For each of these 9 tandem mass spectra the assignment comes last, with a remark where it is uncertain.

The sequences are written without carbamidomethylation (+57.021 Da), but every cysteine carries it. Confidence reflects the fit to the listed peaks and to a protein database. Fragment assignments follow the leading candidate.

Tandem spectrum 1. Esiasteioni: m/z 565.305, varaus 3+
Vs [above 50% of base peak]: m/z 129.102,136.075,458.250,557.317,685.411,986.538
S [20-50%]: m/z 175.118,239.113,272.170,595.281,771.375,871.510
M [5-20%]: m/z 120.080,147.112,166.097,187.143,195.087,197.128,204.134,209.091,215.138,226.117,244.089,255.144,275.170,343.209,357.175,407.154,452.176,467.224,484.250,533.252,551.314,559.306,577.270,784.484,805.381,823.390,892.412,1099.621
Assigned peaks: 129.102 [y1-H2O], 136.075 [Imm-Y], 147.112 [y1], 275.170 [y2], 458.250 [b9²⁺], 559.306 [precursor-H2O³⁺], 595.281 [b11-H2O²⁺]
Interpretation: KELGEGSLTYEVLQK, 30%
Measured neutral mass: 1692.893 Da

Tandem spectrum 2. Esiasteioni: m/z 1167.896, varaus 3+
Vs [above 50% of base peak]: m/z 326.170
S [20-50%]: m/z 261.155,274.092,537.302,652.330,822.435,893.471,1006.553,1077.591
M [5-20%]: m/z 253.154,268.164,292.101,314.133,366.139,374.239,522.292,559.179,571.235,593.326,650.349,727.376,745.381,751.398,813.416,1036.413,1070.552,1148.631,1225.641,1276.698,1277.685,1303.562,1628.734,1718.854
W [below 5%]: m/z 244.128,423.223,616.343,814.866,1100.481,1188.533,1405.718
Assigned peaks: nothing assigned
Interpretation: unidentified
Measured neutral mass: 3500.666 Da

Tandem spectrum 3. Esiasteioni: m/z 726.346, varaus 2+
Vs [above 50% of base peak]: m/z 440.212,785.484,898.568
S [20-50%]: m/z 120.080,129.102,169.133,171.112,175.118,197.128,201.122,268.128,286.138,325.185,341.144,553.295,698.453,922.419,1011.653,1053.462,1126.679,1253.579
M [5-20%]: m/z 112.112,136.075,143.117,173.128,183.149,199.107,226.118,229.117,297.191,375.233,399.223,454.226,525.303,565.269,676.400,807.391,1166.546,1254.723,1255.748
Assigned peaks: nothing assigned
Interpretation: none found
Measured neutral mass: 1450.677 Da

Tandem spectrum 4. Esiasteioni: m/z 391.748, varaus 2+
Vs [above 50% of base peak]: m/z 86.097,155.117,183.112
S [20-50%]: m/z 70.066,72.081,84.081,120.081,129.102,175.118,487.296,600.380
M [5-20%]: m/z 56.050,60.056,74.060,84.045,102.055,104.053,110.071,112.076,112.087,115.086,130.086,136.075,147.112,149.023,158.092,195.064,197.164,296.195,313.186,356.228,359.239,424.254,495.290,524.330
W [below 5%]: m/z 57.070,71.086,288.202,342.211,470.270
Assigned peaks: nothing assigned
Interpretation: no reliable match
Measured neutral mass: 781.481 Da

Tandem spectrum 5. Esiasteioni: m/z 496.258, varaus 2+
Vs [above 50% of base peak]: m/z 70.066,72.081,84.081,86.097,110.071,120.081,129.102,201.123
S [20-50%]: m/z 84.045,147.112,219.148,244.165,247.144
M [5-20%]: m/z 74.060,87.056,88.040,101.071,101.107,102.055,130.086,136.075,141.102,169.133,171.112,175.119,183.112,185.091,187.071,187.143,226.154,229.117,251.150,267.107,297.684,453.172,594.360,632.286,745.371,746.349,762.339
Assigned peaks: 70.066 [Imm-P], 72.081 [Imm-V], 84.081 [Imm-K-NH3], 86.097 [Imm-L/I], 88.040 [Imm-D], 101.107 [Imm-K], 120.081 [Imm-F], 129.102 [y1-H2O], 130.086 [y1-NH3], 147.112 [y1], 219.148 [a2], 226.154 [y2-H2O], 244.165 [y2], 247.144 [b2], 632.286 [y6], 745.371 [y7]
Interpretation: VFIASDDPK, 80%
Measured neutral mass: 990.501 Da

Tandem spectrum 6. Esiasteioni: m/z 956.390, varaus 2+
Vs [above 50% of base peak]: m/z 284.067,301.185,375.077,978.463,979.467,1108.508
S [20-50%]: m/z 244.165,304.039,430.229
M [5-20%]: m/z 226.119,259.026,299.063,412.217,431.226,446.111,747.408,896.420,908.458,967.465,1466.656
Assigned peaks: nothing assigned
Interpretation: none found
Measured neutral mass: 1910.765 Da

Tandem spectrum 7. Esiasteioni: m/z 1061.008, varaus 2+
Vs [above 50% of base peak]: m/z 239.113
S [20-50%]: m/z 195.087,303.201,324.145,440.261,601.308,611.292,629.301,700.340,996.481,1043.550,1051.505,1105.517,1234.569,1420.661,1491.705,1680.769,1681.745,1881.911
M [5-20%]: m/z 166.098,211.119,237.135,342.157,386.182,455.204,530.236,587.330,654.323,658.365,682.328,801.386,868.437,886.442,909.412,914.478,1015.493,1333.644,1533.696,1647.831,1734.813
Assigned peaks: nothing assigned
Interpretation: no confident match
Measured neutral mass: 2120.001 Da

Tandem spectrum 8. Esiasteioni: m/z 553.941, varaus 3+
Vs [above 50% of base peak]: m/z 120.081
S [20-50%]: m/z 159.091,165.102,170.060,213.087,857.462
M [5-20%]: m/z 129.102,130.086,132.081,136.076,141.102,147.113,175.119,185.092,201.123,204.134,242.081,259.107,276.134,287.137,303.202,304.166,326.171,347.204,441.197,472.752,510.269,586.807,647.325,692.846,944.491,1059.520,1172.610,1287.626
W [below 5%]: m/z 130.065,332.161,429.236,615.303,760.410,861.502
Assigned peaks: 120.081 [Imm-F], 175.119 [y1], 586.807 [y9²⁺], 615.303 [y4], 1059.520 [y8], 1172.610 [y9], 1287.626 [y10]
Interpretation: QLMDLFPEAHRM[Oxidation]R, 60%
Measured neutral mass: 1658.801 Da

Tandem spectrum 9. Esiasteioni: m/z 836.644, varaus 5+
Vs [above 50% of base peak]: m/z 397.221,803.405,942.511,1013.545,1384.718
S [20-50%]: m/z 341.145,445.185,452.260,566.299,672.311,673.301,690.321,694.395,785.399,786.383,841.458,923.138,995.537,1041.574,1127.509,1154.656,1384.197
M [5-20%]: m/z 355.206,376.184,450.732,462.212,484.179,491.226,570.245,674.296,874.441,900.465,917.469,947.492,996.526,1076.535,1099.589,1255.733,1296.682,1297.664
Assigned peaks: nothing assigned
Interpretation: unknown
Measured neutral mass: 4178.184 Da

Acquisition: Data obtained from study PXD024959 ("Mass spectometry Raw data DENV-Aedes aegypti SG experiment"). The study covers Aedes aegypti and Dengue virus. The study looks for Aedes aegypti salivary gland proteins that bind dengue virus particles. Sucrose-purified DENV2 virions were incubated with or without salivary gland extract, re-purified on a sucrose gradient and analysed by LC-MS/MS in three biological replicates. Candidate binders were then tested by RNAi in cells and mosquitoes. enzyme=trypsin.